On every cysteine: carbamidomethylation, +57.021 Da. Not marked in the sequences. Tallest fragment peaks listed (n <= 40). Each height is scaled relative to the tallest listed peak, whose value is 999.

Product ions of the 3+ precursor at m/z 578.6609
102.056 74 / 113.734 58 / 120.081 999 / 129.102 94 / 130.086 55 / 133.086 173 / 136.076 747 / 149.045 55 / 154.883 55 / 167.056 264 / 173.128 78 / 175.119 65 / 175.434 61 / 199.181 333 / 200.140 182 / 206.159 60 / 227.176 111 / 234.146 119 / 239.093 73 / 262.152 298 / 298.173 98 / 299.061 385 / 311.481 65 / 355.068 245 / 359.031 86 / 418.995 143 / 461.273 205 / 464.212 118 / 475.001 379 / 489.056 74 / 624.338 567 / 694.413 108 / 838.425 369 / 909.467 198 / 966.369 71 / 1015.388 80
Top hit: LLTSPSLLADVYGGLSK
Conf.: strong
Formula: C79H132N18O25
Calculated mass: 1732.9611 Da
Intensity explained: 41%
Bonds covered: 6 of 16
Source protein: Choline/ethanolamine kinase, putative (Tb05.28F8.30, Q57W59)
Protein positions: 261-277
Protein's organism: Trypanosoma brucei
Observed mass: 1732.961 Da
Order not fixed by the main ion series: T3-L8, D10-V11, G13-L15, S16-K17
Fragment matches:
immonium Y 136.08
y(6) 624.34
y(8) 838.43
a(2) 199.18
y(5) 461.27
y(9) 909.47
y(2) 234.15
b(2) 227.18
b(7)-H2O 694.41
y(1)-H2O 129.10
y(1)-NH3 130.09

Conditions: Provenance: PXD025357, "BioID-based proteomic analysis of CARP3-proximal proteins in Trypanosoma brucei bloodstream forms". Sample from Trypanosoma brucei. Experimental condition: material: cells; time: bloodstream form. The digest was prepared with trypsin. The mass spectrometer was Q Exactive. Multiply charged fragments may be listed at their singly charged m/z, since the data were charge-deconvoluted.